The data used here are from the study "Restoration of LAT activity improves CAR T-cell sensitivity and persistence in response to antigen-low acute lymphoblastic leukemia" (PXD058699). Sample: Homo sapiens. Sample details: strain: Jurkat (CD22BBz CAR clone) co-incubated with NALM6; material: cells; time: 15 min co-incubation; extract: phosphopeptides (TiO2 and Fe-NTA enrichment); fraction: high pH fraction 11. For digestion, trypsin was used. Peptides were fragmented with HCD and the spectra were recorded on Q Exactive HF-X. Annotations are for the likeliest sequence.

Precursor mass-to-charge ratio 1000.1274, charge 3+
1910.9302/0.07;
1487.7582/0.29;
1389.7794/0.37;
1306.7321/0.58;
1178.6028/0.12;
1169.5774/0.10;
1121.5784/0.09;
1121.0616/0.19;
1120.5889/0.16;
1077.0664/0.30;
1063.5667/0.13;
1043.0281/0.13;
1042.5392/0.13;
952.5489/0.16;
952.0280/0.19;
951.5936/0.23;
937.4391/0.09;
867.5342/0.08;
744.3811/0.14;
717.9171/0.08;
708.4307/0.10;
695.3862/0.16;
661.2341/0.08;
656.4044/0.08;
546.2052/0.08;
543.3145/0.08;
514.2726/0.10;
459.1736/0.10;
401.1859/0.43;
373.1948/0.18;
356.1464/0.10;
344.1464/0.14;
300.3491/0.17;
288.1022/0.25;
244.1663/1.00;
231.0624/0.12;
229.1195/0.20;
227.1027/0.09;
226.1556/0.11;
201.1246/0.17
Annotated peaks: y2 at 244.1663, y5 at 543.3145, y6 at 656.4044, y9 at 951.5936, y12 at 1306.7321, y13++ at 717.9171, y20++ at 1169.5774, b2 at 229.1195, b3 at 344.1464, b4 at 459.1736, b5 at 546.2052, b6 at 661.2341, y2-H2O at 226.1556, y19-H3PO4++ at 1077.0664, y20-H3PO4++ at 1120.5889, a2 at 201.1246, PE internal at 227.1027, DD internal at 231.0624, PEE internal at 356.1464
Assignment: LDDDSDSPS[Phospho]FFEEKPEEPVVLALDPK, 0.75; alternatively LDDDSDS[Phospho]PSFFEEKPEEPVVLALDPK, 0.15
Same sequence; the site is what is uncertain.
Protein match: Activity-dependent neuroprotector homeobox protein (ADNP, Q9H2P0); Residues: 732-757; Organism: Homo sapiens; Neutral mass: 2997.360 Da